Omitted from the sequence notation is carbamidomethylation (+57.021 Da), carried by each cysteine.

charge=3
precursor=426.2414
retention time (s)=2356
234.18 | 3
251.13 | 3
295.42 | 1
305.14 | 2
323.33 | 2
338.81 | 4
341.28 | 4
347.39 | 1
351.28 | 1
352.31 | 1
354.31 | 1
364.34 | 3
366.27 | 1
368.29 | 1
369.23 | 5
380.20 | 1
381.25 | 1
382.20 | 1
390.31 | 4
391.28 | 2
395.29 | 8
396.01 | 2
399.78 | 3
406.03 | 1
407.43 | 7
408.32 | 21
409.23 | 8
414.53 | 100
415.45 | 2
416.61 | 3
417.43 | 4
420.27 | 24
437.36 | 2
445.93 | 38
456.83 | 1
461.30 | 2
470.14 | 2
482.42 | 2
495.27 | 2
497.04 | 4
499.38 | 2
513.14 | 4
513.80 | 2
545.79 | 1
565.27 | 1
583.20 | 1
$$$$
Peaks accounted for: 234.18 [y2 +SK], 461.30 [y4 +NI], 338.81 [y6^2 +SK], 395.29 [y7^2 +L], 445.93 [y8^2 +T], 495.27 [y9^2 +V], 408.32 [b8^2], 420.27 [p-18^3]
Sequences that fit:
* EGTVTLSKNISK | almost certain, 99%
Modified residues: none; Elemental formula: C54H97N15O20; Matched intensity: 35%; Backbone bonds with an ion: 6 of 11; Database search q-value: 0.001; Species: Borreliella burgdorferi

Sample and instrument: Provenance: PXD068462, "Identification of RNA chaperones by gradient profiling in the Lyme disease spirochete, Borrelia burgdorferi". The biological source of the sample is Borreliella burgdorferi. Sample conditions: run type: fraction series; strain: B31-5A4; material: cell lysate; medium: BSK-II medium; extract: glycerol gradient 10-40% fraction; fraction: fraction 5. Enzyme: trypsin. The instrument was LTQ Orbitrap Velos, and the fragmentation method was CID. Fragment masses are of low resolution, good to about 0.5 m/z.